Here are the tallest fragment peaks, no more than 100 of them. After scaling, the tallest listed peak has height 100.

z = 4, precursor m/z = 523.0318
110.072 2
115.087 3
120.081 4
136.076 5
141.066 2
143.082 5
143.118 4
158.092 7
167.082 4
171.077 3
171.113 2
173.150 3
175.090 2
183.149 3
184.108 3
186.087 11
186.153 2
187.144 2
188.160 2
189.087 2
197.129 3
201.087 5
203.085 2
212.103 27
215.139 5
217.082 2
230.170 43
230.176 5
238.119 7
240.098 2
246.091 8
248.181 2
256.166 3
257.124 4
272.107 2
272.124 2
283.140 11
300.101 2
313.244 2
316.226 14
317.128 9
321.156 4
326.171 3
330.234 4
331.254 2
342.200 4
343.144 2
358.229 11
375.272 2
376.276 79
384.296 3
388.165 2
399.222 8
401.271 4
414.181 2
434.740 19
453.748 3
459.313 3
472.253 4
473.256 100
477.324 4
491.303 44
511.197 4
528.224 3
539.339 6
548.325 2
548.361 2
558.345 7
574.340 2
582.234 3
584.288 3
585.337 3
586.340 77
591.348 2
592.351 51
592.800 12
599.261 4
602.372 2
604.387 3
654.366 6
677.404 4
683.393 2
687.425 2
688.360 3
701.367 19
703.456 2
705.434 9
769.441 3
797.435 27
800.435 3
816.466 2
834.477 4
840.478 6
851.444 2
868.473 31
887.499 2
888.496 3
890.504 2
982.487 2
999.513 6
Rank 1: [TMT6plex]-QDLPNAMNAAEITDK[TMT6plex] (99%)
Modifications: a TMT 6/10/11-plex tag on the N-terminus and a TMT 6/10/11-plex tag on K15
Elemental formula: C83[13C]8H151N21[15N]2O30S
Mass error: +2.6 ppm
Share of listed intensity explained: 75%
Backbone bonds with an ion: 12 of 14
Precursor neutral mass: 2088.098 Da
What each peak is: AA-CO internal at 115.087, AA internal at 143.082, NA-CO internal at 158.092, AM-CO internal at 175.090, PN-CO internal at 184.108, NA internal at 186.087, IT-CO internal at 187.144, TD-CO internal at 189.087, IT-H2O internal at 197.129, AE internal at 201.087, AM internal at 203.085, PN internal at 212.103, IT internal at 215.139, TD internal at 217.082, whole tag at 230.170, MN internal at 246.091, NAA internal at 257.124, AAE internal at 272.124, PNA internal at 283.140, NAM internal at 317.128, DLP internal at 326.171, a1 at 330.234, b1 at 358.229, y1 at 376.276, AMNA internal at 388.165, PNAM internal at 414.181, b2 at 473.256, y2 at 491.303, PNAMN internal at 528.224, a3 at 558.345, y3-H2O at 574.340, b3 at 586.340, y3 at 592.351, PNAMNA internal at 599.261, b4 at 683.393, y4-H2O at 687.425, y4 at 705.434, a5 at 769.441, b5 at 797.435, y5-H2O at 816.466, y5 at 834.477, a6 at 840.478, b6-NH3 at 851.444, b6 at 868.473, y6-H2O at 887.499, y6-NH3 at 888.496, b7-NH3 at 982.487, b7 at 999.513

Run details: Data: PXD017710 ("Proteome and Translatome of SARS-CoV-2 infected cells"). Origin (species): Homo sapiens. Sample conditions: run type: fraction series; material: cells; fraction: 3. Protein digestion was performed with trypsin. Mass spectrometer: Q Exactive HF. Fragmentation method: HCD.